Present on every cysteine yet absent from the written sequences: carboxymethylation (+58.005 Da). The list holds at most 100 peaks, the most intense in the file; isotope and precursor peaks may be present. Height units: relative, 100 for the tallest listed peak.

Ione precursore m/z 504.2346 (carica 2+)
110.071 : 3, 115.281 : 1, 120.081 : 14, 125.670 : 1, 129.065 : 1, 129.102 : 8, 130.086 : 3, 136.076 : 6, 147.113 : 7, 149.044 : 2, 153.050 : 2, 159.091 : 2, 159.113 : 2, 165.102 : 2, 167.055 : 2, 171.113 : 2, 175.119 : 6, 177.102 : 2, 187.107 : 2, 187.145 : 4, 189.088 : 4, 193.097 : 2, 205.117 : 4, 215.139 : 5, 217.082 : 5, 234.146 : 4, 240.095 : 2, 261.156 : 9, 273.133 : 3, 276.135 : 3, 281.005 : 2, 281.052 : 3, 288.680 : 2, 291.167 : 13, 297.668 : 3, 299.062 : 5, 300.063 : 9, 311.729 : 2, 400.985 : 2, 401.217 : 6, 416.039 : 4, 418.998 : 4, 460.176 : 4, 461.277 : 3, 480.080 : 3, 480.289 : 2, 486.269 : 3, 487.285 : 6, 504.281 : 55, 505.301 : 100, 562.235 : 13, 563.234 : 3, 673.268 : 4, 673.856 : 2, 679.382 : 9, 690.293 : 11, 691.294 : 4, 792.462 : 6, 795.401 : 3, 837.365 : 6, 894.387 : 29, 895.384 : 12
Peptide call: IGFQCPER
ID confidence: 99%
Elemental formula: C43H66N12O14S | Monoisotopic mass: 1006.4542 Da | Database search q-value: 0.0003 | From protein: Protein shisa-2 homolog (SHISA2, Q6UWI4) | Position in protein: 50-57 | Taxon: Homo sapiens | Measured neutral mass: 1006.455 Da | Order not shown by the fragments: P6-E7
Matched peaks: 120.081: imm(F); 171.113: b2; 175.119: y1; 401.217: y3; 562.235: y4; 563.234: y4 isotope; 673.268: y5-17; 690.293: y5; 691.294: y5 isotope; 837.365: y6; 894.387: y7; 895.384: y7 isotope

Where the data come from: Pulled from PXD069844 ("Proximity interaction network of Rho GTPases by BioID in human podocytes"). Source organism: Homo sapiens. Doxycycline-induced BirA-Rho GTPase, 50 uM biotin 16 h, RIPA lysis, streptavidin pulldown, gel stacking band, trypsin digestion, nanoLC 3 h gradient, Orbitrap Fusion HCD, Mascot search. Sample conditions: material: immortalized podocytes, streptavidin pulldown; treatment: BioID bait Rac1; genotype: nucleotide-free mutant. The peptides come from proteins digested with trypsin. The measurements were made on Orbitrap Fusion.